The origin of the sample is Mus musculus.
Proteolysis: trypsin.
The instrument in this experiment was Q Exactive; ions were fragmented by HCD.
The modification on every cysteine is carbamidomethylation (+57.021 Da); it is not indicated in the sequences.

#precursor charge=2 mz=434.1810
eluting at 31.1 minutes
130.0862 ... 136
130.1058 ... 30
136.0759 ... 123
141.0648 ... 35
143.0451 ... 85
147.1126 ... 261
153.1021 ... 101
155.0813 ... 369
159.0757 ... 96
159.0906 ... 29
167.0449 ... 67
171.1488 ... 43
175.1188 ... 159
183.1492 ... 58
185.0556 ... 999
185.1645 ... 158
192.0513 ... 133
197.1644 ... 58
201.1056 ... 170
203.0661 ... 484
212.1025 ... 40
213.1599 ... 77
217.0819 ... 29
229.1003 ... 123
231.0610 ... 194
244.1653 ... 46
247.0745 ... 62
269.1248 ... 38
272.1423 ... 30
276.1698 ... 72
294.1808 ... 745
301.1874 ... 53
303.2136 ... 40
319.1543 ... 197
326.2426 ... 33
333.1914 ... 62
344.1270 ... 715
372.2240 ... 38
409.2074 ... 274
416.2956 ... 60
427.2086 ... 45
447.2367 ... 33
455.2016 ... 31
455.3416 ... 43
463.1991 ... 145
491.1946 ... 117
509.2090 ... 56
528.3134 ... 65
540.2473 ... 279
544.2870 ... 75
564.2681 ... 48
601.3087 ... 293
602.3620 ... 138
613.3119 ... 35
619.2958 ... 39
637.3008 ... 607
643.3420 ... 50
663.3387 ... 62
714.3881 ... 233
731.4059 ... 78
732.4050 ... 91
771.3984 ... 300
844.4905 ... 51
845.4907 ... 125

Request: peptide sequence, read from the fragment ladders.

The neutral mass calculated from the precursor m/z 434.1810 and charge 2+ is 866.347 Da.

The y ladder begins at 19.018 (water plus a proton) and is read from the C-terminus:
y1 147.1126: +128.0948 = K
y2 294.1808: +147.0682 = F
y3 409.2074: +115.0266 = D
y4 540.2473: +131.0399 = M
y5 637.3008: +97.0535 = P
From the end of the y ladder to the whole peptide (MH+): 230.05 = maybe D + D

That gives {230.05}PMDFK; these steps do not settle the rest.

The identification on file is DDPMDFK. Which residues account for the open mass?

DD accounts for the 230.05 gap (calc. 230.054).
The peptide's calculated mass is 866.348 Da.

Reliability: firm
Fragment ions: 147.1126 y1; 294.1808 y2; 409.2074 y3; 540.2473 y4; 637.3008 y5; 319.1543 y5^2; 231.0610 b2; 130.0862 y1-NH3; 276.1698 y2-H2O; 619.2958 y5-H2O; 203.0661 a2; 344.1270 int. DPM; 491.1946 int. PMDF